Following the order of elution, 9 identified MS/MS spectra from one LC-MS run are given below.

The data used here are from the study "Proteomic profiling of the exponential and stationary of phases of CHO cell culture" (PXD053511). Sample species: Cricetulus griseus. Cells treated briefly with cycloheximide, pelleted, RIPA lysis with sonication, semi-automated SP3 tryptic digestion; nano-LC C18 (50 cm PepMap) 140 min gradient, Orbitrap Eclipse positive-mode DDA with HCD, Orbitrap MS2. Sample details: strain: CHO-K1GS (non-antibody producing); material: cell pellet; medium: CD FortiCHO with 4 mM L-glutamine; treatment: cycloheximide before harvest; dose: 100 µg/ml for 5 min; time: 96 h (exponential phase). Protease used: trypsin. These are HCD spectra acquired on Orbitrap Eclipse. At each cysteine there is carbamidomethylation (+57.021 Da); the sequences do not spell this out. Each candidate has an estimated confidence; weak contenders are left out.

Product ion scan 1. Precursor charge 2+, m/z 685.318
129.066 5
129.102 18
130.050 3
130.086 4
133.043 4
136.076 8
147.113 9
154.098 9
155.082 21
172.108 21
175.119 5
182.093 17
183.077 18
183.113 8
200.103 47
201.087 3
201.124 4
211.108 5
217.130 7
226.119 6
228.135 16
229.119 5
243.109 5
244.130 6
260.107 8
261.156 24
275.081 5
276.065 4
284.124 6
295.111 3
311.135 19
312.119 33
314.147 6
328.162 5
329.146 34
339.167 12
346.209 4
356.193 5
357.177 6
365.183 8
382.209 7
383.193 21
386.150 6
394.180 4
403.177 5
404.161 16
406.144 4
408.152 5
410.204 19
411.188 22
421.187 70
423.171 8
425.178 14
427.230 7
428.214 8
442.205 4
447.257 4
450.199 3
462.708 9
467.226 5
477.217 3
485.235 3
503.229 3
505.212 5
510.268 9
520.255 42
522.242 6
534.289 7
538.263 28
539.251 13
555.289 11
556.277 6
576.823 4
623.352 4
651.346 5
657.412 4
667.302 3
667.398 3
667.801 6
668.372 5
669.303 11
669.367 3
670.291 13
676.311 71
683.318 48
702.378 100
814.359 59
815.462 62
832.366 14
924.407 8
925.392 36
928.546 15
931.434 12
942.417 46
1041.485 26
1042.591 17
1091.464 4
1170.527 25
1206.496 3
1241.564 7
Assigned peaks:
  676.311 precursor-H2O++
  421.187 y_3
  814.359 y_6
  683.318 y_5
  200.103 b_2
  942.417 y_7
  520.255 y_4
  925.392 y_7-NH3
  329.146 b_3
  312.119 b_3-NH3
  538.263 b_5-H2O
  1041.485 y_8
  1170.527 y_9
  261.156 y_2
  411.188 b_4-NH3
  172.108 a_2
  311.135 b_3-H2O
  410.204 b_4-H2O
  183.077 b_2-NH3
  129.102 y_1-H2O
  182.093 b_2-H2O
  228.135 int(VQ)
  404.161 y_3-NH3
  832.366 b_7-H2O
  539.251 b_5-NH3
  670.291 b_6-NH3
  339.167 int(EVQ-H2O)
  931.434 b_8-H2O
  669.303 b_6-H2O
  147.113 y_1
  428.214 b_4
  260.107 int(QM)
  136.076 imm(Y)
  423.171 int(QMY)
  1241.564 y_10
  556.277 b_5
  522.242 int(VQMY)
  244.130 y_2-NH3
  357.177 int(EVQ)
  275.081 int(CN)
  403.177 y_3-H2O
  211.108 int(EV-H2O)
  229.119 int(EV)
  394.180 int(MYV)
  201.124 int(EV-CO)
  133.043 imm(C(cam))
  130.086 y_1-NH3
  1091.464 b_9-H2O
  1206.496 b_10-NH3
  295.111 int(MY)
  201.087 int(AE)
  503.229 y_4-NH3
Top hit: QAEVQMYVCNK
Assignment confidence: 0.99
Other contenders: none in contention
Modifications: only the fixed ones
Measured neutral mass: 1368.621 Da

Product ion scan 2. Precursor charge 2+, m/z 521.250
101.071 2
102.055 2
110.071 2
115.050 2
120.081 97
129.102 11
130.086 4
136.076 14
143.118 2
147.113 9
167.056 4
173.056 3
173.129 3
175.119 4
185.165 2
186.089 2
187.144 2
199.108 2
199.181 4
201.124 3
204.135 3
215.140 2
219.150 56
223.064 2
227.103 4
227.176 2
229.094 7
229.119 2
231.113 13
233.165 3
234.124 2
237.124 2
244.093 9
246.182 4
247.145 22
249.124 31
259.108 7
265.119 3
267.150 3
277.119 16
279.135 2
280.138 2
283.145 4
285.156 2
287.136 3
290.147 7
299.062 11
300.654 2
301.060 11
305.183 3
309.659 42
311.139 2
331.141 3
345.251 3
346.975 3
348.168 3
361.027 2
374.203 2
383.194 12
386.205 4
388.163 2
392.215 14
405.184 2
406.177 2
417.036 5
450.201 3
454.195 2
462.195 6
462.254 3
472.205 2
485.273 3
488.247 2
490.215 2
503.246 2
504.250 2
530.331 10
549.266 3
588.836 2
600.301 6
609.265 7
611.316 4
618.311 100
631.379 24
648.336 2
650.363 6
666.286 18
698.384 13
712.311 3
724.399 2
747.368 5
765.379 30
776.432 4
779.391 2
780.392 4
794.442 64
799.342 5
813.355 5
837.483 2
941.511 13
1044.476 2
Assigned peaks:
  618.311 y_6
  120.081 imm(F)
  309.659 y_6++
  249.124 a_2
  765.379 y_7
  277.119 b_2
  392.215 y_4
  383.194 y_7++
  129.102 y_1-H2O
  147.113 y_1
  259.108 b_2-H2O
  600.301 y_6-H2O
  747.368 y_7-H2O
  227.103 int(PE)
  130.086 y_1-NH3
  305.183 y_3
  102.055 a_1
  472.205 int(PESGT)
  503.246 y_5-H2O
  199.108 int(PE-CO)
  300.654 y_6-H2O++
  374.203 y_4-H2O
  406.177 b_3-H2O
Top hit: EFFPESGTK
Assignment confidence: 0.99
Other contenders: none in contention
Modifications: none
Measured neutral mass: 1040.485 Da
Likely interfering peptide: VFYTGQVVK, 2+, precursor 520.79. Ions: y_2 246.182, b_2 247.145, y_3 345.251, y_5 530.331, y_6 631.379, y_7 794.442, y_8 941.511

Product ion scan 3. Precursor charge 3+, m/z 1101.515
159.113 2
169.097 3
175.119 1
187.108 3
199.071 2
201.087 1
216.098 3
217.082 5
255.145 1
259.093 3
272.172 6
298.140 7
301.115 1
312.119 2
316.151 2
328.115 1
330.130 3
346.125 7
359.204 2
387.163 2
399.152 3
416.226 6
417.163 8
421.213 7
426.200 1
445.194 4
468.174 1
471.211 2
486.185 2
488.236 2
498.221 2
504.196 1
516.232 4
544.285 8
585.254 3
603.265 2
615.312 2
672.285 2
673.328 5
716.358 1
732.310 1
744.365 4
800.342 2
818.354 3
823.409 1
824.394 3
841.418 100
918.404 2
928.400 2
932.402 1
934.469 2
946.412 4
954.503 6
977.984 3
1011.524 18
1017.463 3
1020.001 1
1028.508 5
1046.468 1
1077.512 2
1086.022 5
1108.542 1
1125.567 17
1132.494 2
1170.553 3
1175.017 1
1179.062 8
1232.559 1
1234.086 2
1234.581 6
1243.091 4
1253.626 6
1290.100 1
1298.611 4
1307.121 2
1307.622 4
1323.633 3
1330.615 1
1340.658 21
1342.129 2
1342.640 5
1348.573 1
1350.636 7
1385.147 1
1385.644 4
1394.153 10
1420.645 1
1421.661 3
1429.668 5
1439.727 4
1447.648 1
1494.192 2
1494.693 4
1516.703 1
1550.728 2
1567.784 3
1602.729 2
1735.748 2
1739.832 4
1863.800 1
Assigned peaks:
  841.418 y_8
  1340.658 y_13
  1011.524 y_10
  1125.567 y_11
  1394.153 y_26++
  417.163 int(SEEA)
  544.285 y_5
  1179.062 y_22++
  1350.636 y_25++
  421.213 y_8++
  298.140 b_3-H2O
  346.125 int(SEE)
  416.226 y_4
  272.172 y_2
  1253.626 y_12
  954.503 y_9
  1234.581 y_23-NH3++
  1429.668 y_27++
  1086.022 y_21++
  673.328 y_6
  1028.508 y_20++
  1342.640 y_25-NH3++ isotope
  217.082 int(SE)
  445.194 b_4
  1243.091 y_23++
  516.232 b_5
  1385.644 y_26-NH3++
  946.412 b_9
  1307.622 y_24++ isotope
  744.365 y_7
  1298.611 y_24-NH3++
  1494.693 y_28++ isotope
  1739.832 y_17
  1439.727 y_14
  1170.553 y_22-NH3++
  977.984 y_19++
  1323.633 y_13-NH3
  187.108 b_2
  818.354 b_8
  169.097 b_2-H2O
  1567.784 y_15
  824.394 y_8-NH3
  330.130 int(EEA)
  259.093 int(EE)
  585.254 b_6-H2O
  216.098 int(SQ)
  1342.129 y_25-NH3++
  1132.494 b_10
  498.221 b_5-H2O
  1077.512 y_21-NH3++
  1307.121 y_24++
  934.469 y_18++
  316.151 b_3
  199.071 int(SE-H2O)
  800.342 b_8-H2O
  488.236 a_5
  1494.192 y_28++
  312.119 int(EEA-H2O)
  359.204 y_3
  1735.748 b_16
  928.400 b_9-H2O
  387.163 int(SQNG)
  1234.086 y_23-H2O++
  159.113 a_2
  672.285 b_7-H2O
  603.265 b_6
  175.119 y_1
  932.402 b_17++
  426.200 int(PAEQ)
  823.409 y_8-H2O
  1385.147 y_26-H2O++
  1175.017 b_22++
  1108.542 y_11-NH3
  301.115 int(GDQ)
  1348.573 b_12
  255.145 y_2-NH3
  1863.800 b_17
  201.087 int(EA)
  1020.001 y_20-NH3++
  328.115 int(SEE-H2O)
Top hit: VSEEASSQQWDTSKGDQVSQNGLPAEQGSPR
Assignment confidence: 0.99
Other contenders: none in contention
Modifications: none
Measured neutral mass: 3301.523 Da

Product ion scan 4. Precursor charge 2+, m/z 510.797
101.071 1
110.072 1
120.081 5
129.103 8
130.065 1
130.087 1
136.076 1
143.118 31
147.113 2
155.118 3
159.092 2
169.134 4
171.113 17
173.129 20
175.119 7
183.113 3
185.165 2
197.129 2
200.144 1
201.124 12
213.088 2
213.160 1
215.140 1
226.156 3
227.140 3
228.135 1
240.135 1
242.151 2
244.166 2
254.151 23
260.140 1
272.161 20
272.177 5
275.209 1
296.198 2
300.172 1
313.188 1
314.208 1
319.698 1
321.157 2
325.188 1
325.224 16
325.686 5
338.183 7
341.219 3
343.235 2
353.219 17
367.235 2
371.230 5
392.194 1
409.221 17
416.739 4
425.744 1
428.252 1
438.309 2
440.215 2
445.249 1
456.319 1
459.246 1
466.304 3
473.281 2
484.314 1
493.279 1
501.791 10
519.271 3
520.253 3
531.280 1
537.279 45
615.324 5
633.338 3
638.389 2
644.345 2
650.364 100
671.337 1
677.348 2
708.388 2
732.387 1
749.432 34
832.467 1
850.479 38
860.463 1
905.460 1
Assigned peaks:
  650.364 y_5
  537.279 y_4
  850.479 y_7
  749.432 y_6
  143.118 a_2
  254.151 b_3-H2O
  173.129 int(TV-CO)
  272.161 b_3
  171.113 b_2
  409.221 y_3
  353.219 b_4-H2O
  201.124 int(TV)
  501.791 precursor-H2O++
  175.119 y_1
  338.183 y_2
  325.686 y_5++
  371.230 b_4
  416.739 y_7-H2O++
  183.113 int(TV-H2O)
  520.253 y_4-NH3
  466.304 b_5-H2O
  519.271 y_4-H2O
  633.338 y_5-NH3
  197.129 int(LT-H2O)
  242.151 int(LQ)
  244.166 a_3
  296.198 int(LTV-H2O)
  185.165 int(VL-CO)
  343.235 a_4
  321.157 y_2-NH3
  473.281 y_8-H2O++
  392.194 y_3-NH3
  314.208 int(LTV)
  136.076 imm(Y)
  425.744 y_7++
  213.160 int(VL)
  456.319 a_5
  215.140 int(LT)
  101.071 imm(Q)
  484.314 b_5
  313.188 int(LQA)
  832.467 y_7-H2O
Top hit: GLTVLQAYR
Assignment confidence: 0.99
Other contenders: none in contention
Modifications: none
Measured neutral mass: 1019.579 Da
Likely interfering peptide: SKESVPDFPLSPPK, 3+, precursor 509.94. Ions: y_1 147.113, y_3 341.219, y_4 428.252, b_5 531.280, y_6 638.389

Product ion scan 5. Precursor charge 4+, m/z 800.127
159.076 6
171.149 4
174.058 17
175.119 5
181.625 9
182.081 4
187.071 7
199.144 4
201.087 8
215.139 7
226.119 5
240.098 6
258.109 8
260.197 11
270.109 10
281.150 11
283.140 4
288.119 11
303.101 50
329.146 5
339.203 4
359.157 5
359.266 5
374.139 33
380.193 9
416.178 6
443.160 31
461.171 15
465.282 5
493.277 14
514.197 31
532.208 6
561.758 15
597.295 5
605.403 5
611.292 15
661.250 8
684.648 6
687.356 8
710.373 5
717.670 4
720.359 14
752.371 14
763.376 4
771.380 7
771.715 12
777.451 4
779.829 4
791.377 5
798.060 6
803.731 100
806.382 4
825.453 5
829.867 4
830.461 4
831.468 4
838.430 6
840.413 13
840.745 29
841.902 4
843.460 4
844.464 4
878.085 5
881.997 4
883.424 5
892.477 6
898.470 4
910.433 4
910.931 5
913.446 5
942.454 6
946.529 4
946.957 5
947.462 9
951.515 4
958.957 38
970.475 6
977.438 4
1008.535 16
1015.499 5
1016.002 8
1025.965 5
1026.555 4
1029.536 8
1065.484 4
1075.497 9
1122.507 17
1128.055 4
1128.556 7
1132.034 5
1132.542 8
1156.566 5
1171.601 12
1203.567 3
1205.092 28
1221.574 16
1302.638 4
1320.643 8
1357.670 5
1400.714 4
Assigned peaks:
  803.731 y_22+++
  303.101 b_2
  958.957 y_17++
  374.139 b_3
  514.197 b_5-H2O
  443.160 b_4-H2O
  1205.092 y_22++
  174.058 b_1
  461.171 b_4
  493.277 int(PGPQL)
  752.371 y_20+++
  720.359 y_12++
  771.715 y_21+++ isotope
  260.197 y_2
  288.119 int(EAS)
  270.109 int(EAS-H2O)
  380.193 int(QPGP)
  1029.536 y_9
  201.087 int(EA)
  661.250 b_6
  258.109 int(EQ)
  1016.002 y_18++ isotope
  1128.556 y_20++ isotope
  771.380 y_21+++
  240.098 int(EQ-H2O)
  416.178 int(SAEQ)
  532.208 b_5
  159.076 int(AS)
  892.477 y_8
  605.403 y_5
  1156.566 y_21++
  329.146 int(AEQ)
  1015.499 y_18++
  910.931 y_16++ isotope
  226.119 int(QP)
  359.157 int(EASA)
  359.266 y_3
  841.902 y_15++
  777.451 y_7
  806.382 y_14++
  283.140 int(QPG)
  199.144 int(VV)
  1128.055 y_20++
  339.203 int(PQL)
  171.149 int(VV-CO)
  910.433 y_16++
Top hit: (ac)-MEASAEQPGPQLPHAGDHCIHDGDFVVLK
Assignment confidence: 0.99
Other contenders: none in contention
Modifications: acetylation on the N-terminus
Measured neutral mass: 3196.479 Da

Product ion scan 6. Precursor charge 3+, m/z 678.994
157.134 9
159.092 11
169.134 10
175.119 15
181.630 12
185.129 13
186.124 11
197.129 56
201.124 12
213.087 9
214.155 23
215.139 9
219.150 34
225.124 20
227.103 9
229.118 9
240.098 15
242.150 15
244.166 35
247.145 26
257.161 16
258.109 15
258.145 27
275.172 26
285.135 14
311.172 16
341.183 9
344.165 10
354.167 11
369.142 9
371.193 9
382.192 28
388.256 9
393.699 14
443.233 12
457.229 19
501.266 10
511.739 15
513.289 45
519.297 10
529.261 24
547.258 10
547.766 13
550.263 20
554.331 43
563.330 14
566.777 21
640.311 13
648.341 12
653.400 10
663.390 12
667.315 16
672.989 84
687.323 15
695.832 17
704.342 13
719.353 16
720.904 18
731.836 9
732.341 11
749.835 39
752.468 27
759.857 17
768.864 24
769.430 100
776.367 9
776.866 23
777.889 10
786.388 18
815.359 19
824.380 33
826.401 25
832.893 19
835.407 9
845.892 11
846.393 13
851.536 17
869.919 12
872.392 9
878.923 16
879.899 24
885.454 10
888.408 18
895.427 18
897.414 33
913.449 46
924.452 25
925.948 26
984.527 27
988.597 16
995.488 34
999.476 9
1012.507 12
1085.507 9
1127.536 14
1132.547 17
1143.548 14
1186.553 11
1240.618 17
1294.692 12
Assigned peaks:
  672.989 precursor-H2O+++
  749.835 b_12-H2O++
  995.488 y_8
  824.380 y_13-NH3++
  897.414 y_14++
  258.145 y_2-NH3
  275.172 y_2
  924.452 y_7
  768.864 y_12++
  214.155 a_2
  566.777 y_9++
  225.124 b_2-NH3
  815.359 b_13-H2O++
  832.893 y_13++
  888.408 y_14-H2O++
  1132.547 y_9
  759.857 y_12-H2O++
  695.832 y_11-NH3++
  257.161 y_2-H2O
  242.150 b_2
  511.739 b_8-H2O++
  704.342 y_11++
  640.311 y_10++
  648.341 y_5
  354.167 b_3-NH3
  519.297 y_4
  547.258 b_9-H2O++
  388.256 y_3
  371.193 b_3
  872.392 b_14-NH3++
Top hit: QLEQEQFHAFEEMIQK
Assignment confidence: 0.99
Other contenders: none in contention
Modifications: none
Measured neutral mass: 2033.960 Da

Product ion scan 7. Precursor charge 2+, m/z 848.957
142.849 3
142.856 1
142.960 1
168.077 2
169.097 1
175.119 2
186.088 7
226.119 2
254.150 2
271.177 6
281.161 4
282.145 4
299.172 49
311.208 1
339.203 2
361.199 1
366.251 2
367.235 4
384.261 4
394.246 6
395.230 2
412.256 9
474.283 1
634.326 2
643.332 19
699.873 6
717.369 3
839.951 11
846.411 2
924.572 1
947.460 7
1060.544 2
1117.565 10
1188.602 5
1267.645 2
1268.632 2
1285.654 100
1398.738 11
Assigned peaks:
  1285.654 y_11
  299.172 b_3
  643.332 y_11++
  839.951 precursor-H2O++
  1398.738 y_12
  1117.565 y_9
  412.256 b_4
  186.088 b_2
  947.460 y_7
  394.246 b_4-H2O
  271.177 a_3
  699.873 y_12++
  1188.602 y_10
  282.145 b_3-NH3
  281.161 b_3-H2O
  384.261 a_4
  717.369 y_5
  1060.544 y_8
  846.411 y_6
  1268.632 y_11-NH3
  395.230 b_4-NH3
  175.119 y_1
  168.077 b_2-H2O
  226.119 int(PAG)
  1267.645 y_11-H2O
  634.326 y_11-H2O++
  339.203 int(IPAG)
  474.283 y_3
  169.097 int(PA)
  361.199 y_2
Top hit: QGIIPAGLTENELWR
Assignment confidence: 0.99
Other contenders: none in contention
Modifications: none
Measured neutral mass: 1695.899 Da

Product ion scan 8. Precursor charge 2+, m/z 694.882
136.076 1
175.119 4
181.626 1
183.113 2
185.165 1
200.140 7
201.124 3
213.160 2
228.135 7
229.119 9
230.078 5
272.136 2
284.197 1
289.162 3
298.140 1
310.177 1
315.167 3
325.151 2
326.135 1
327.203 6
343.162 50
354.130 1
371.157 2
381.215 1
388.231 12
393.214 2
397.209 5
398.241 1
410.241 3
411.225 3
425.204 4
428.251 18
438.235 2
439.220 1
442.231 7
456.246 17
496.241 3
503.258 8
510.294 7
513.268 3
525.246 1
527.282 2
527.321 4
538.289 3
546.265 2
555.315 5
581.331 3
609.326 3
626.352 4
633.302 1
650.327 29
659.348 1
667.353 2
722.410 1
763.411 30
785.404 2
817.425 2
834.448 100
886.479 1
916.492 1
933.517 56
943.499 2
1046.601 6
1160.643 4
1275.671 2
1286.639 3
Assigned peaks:
  834.448 y_7
  933.517 y_8
  343.162 b_3
  763.411 y_6
  650.327 y_5
  428.251 a_4
  456.246 b_4
  388.231 y_3
  229.119 b_2
  503.258 y_4
  442.231 int(DNLV)
  228.135 int(NL)
  200.140 int(NL-CO)
  1046.601 y_9
  327.203 int(NLV)
  555.315 b_5
  230.078 int(DN)
  527.321 a_5
  175.119 y_1
  626.352 b_6
  1160.643 y_10
  201.124 a_2
  315.167 a_3
  609.326 b_6-NH3
  538.289 b_5-NH3
  289.162 y_2
  325.151 b_3-H2O
  1275.671 y_11
  213.160 int(LV)
  438.235 b_4-H2O
  272.136 y_2-NH3
  817.425 y_7-NH3
  439.220 b_4-NH3
  398.241 int(NLVA)
  633.302 y_5-NH3
  326.135 b_3-NH3
  185.165 int(LV-CO)
  722.410 b_7-NH3
  916.492 y_8-NH3
  284.197 int(LVA)
Top hit: LDNLVAIFDVNR
Assignment confidence: 0.99
Other contenders: none in contention
Modifications: none
Measured neutral mass: 1387.749 Da

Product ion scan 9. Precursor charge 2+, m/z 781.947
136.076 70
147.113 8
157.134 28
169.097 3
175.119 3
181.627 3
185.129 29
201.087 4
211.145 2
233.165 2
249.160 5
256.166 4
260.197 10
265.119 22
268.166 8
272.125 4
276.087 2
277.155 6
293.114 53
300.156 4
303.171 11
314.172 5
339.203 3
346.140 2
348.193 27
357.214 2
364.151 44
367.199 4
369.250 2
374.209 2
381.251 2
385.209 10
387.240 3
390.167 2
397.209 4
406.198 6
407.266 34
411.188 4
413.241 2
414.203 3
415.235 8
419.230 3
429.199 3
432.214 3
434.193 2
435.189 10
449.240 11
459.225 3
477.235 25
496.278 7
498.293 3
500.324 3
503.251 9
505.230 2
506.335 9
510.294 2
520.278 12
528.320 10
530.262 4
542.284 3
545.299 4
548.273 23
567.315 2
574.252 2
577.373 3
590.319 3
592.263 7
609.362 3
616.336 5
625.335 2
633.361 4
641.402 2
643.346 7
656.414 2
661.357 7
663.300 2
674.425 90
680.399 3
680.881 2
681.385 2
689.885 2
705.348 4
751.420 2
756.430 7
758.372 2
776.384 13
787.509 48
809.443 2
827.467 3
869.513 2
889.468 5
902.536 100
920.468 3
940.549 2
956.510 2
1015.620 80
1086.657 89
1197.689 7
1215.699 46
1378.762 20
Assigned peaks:
  902.536 y_8
  674.425 y_6
  1086.657 y_10
  1015.620 y_9
  136.076 imm(Y)
  293.114 int(YE)
  787.509 y_7
  1215.699 y_11
  364.151 int(YEA)
  407.266 y_3
  185.129 b_2
  157.134 a_2
  348.193 b_3
  477.235 b_4
  548.273 b_5
  265.119 int(YE-CO)
  1378.762 y_12
  776.384 b_7
  520.278 a_5
  449.240 a_4
  260.197 y_2
  528.320 int(PAVFL)
  506.335 y_4
  147.113 y_1
  268.166 int(PAV)
  415.235 int(PAVF)
  643.346 b_6-H2O
  1197.689 y_11-H2O
  661.357 b_6
  277.155 int(LY)
  406.198 int(LYE)
  249.160 int(LY-CO)
  889.468 b_8
  314.172 int(EAL)
  300.156 int(ALD)
  201.087 int(EA)
  530.262 b_5-H2O
  397.209 int(DLPA)
  633.361 a_6
  429.199 int(EALD)
  577.373 y_5
  459.225 b_4-H2O
  169.097 int(PA)
  413.241 int(ALDL)
  211.145 int(LP)
  758.372 b_7-H2O
  689.885 y_12++
  381.251 int(LPAV)
  681.385 y_12-H2O++ isotope
  346.140 int(YEA-H2O)
  680.881 y_12-H2O++
Top hit: ALYEALDLPAVFLK
Assignment confidence: 0.99
Other contenders: none in contention
Modifications: none
Measured neutral mass: 1561.879 Da